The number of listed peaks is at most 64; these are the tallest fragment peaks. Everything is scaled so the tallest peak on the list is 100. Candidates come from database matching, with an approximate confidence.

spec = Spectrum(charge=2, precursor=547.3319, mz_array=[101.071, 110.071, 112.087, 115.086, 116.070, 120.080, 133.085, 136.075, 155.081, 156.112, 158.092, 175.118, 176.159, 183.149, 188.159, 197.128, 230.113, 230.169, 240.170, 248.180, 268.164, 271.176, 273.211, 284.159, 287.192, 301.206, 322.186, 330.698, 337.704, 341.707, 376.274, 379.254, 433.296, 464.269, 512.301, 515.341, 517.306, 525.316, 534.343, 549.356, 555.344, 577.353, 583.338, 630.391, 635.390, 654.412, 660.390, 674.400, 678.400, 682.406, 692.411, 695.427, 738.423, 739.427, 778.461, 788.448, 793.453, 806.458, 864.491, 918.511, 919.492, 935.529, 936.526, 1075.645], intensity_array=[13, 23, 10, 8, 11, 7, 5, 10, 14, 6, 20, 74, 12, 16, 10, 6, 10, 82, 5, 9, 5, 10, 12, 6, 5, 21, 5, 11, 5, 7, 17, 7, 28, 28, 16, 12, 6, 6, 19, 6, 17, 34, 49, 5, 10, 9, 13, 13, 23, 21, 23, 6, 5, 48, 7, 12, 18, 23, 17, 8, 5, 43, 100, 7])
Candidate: [+229.1629]-AYLTQLR, very high
Mods: a TMT 6/10/11-plex tag on the N-terminus
Residues the ladder does not order: none
Annotated peaks:
Imm-Q 101.071
Imm-R-NH3 112.087
Imm-Y 136.075
y1-NH3 158.092
y1 175.118
cleaved tag 230.169
y2-NH3 271.176
a1 273.211
b1 301.206
b2 464.269
y4 517.306
a3 549.356
b3 577.353
y5 630.391
b4-H2O 660.390
b4 678.400
a5 778.461
b5-H2O 788.448
y6 793.453
b5 806.458

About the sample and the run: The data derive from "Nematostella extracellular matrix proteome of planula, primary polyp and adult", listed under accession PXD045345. organism=Nematostella vectensis. Recorded for this sample: material: decellularized mesoglea (extracellular matrix). Proteins were proteolysed with trypsin. Mass spectrometer used: Q Exactive.